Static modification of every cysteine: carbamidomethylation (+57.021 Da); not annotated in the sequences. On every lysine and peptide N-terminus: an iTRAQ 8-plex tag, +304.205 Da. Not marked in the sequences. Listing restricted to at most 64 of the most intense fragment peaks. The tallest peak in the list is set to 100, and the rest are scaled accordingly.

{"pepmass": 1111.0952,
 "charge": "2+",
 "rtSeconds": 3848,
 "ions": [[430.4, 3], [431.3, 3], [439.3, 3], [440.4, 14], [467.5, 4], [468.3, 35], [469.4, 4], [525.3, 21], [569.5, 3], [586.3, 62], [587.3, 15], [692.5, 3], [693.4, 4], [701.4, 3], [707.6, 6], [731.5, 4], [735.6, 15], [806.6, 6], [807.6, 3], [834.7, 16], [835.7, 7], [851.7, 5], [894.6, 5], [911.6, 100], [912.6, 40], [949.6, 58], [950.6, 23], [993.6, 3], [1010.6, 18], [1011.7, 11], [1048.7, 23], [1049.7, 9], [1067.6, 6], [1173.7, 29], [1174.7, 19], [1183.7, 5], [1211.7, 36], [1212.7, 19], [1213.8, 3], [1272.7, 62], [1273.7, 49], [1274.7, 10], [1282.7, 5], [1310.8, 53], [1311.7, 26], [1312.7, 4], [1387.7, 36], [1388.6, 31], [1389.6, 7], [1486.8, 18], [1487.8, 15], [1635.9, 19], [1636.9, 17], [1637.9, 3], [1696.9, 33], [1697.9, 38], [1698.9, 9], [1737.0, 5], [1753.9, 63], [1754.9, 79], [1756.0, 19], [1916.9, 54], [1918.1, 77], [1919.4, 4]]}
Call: YGPIVDVYVPLDFYTR - secure
Modified residues: only the fixed ones; Elemental formula: C100[13C]7H157N22[15N]O28; Monoisotopic mass: 2220.1774 Da; Explained intensity: 78%; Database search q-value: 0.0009; Protein match: Serine and arginine rich splicing factor 10 (Srsf10, A0A8I6A795); Position in protein: 33-48; Order not shown by the fragments: P3-I4, P10-L11, Y14-R16
Ion assignments: 439.3: y3; 440.4: a1; 468.3: b1; 469.4: b1 M+1; 525.3: b2; 586.3: y4; 587.3: y4 M+1; 701.4: y5; 707.6: a4; 735.6: b4 or y12-NH3++; 806.6: a5; 834.7: b5; 835.7: b5 M+1; 894.6: y7-NH3; 911.6: y7; 912.6: y7 M+1; 949.6: b6; 950.6: b6 M+1; 993.6: y8-NH3; 1010.6: y8; 1011.7: y8 M+1; 1048.7: b7; 1049.7: b7 M+1; 1173.7: y9; 1174.7: y9 M+1; 1183.7: a8; 1211.7: b8; 1212.7: b8 M+1; 1272.7: y10; 1273.7: y10 M+1; 1282.7: a9; 1310.8: b9; 1311.7: b9 M+1; 1387.7: y11; 1388.6: y11 M+1; 1486.8: y12; 1487.8: y12 M+1; 1635.9: b12; 1636.9: b12 M+1; 1696.9: y14; 1697.9: y14 M+1; 1737.0: y15-NH3; 1753.9: y15

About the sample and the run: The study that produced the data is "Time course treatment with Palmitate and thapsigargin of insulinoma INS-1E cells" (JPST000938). The biological material was derived from Rattus rattus. Sample conditions: material: INS-1E insulinoma cells; strain: INS-1E. The protein sample was treated with trypsin for digestion. The mass spectrometer used was LTQ Orbitrap Velos, with CID as the fragmentation method. The fragment scans are low resolution (about ±0.5 m/z).